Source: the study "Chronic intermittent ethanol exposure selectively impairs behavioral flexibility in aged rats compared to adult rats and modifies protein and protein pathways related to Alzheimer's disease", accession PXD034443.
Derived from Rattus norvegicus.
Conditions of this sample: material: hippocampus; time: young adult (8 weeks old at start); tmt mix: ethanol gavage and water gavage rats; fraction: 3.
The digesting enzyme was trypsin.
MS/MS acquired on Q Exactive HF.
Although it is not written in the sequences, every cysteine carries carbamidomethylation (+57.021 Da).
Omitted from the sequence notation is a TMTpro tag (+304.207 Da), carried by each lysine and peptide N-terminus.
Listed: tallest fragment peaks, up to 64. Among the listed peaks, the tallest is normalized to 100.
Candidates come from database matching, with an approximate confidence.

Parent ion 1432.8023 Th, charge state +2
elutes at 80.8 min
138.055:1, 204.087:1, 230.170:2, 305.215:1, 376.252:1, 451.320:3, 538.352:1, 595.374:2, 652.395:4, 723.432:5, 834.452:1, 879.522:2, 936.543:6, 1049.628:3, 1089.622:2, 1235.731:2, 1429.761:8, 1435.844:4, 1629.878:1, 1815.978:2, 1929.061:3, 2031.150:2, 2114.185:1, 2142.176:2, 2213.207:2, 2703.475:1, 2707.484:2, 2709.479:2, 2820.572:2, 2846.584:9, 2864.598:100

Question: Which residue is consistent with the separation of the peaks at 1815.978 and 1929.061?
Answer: The match is leucine or isoleucine (L/I): gap 113.083, residue mass 113.084.

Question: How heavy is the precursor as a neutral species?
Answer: Computed: 2863.590 Da. Method: (m/z − 1.00728) × 2.

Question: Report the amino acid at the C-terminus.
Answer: That is lysine (K).

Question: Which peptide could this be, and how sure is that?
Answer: ALSEEVRPQDTVSVIGGVAGGSK (high)

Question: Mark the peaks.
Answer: prec = 2864.598 | b10 = 1429.761 | y8 = 936.543 | y5 = 723.432 | y4 = 652.395 | y13 = 1435.844 | y9 = 1049.628 | b15 = 1929.061 | y1 = 451.320 | b7 = 1089.622 | b18 = 2142.176 | b19 = 2213.207 | b14 = 1815.978 | y7 = 879.522 | y18 = 2031.150 | y11 = 1235.731 | y3 = 595.374 | whole tag = 305.215 | b12 = 1629.878 | b1 = 376.252 | b5 = 834.452 | y2 = 538.352 | a18 = 2114.185

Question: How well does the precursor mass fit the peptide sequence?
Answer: Against the calculated m/z of 1432.8023, the error is 0.0 ppm.